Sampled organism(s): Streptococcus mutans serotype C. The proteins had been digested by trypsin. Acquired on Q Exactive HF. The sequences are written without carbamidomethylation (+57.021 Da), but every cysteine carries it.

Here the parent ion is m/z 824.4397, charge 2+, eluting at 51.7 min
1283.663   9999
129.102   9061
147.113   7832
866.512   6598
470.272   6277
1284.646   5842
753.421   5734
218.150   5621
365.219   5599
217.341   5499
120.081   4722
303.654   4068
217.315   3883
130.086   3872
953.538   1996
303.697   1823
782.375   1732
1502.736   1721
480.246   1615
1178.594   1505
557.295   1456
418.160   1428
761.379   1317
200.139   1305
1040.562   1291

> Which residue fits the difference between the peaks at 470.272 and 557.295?
The residue matching the gap of 87.023 is serine (S), residue mass 87.032.

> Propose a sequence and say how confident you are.
VRVDSPVLSSQDFAK
Confidence: very high, 99%
Could also be: none

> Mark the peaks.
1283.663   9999 [b(12)]
129.102   9061 [y(1)-H2O]
147.113   7832 [y(1)]
866.512   6598 [b(8)]
470.272   6277 [b(4)]
1284.646   5842 [unassigned]
753.421   5734 [b(7)]
218.150   5621 [y(2)]
365.219   5599 [y(3)]
217.341   5499 [unassigned]
120.081   4722 [immonium F]
303.654   4068 [unassigned]
217.315   3883 [unassigned]
130.086   3872 [y(1)-NH3]
953.538   1996 [b(9)]
303.697   1823 [unassigned]
782.375   1732 [y(7)]
1502.736   1721 [unassigned]
480.246   1615 [y(4)]
1178.594   1505 [y(11)]
557.295   1456 [b(5)]
418.160   1428 [internal SSQD]
761.379   1317 [unassigned]
200.139   1305 [y(2)-H2O]
1040.562   1291 [b(10)]

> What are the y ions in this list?
y1, y2, y3, y4, y7 and y11.

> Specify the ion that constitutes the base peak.
Peak m/z 1283.663 -> b(12): the first 12 residues (VRVDSPVLSSQD), charge 1+.

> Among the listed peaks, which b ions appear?
b4, b5, b7, b8, b9, b10 and b12.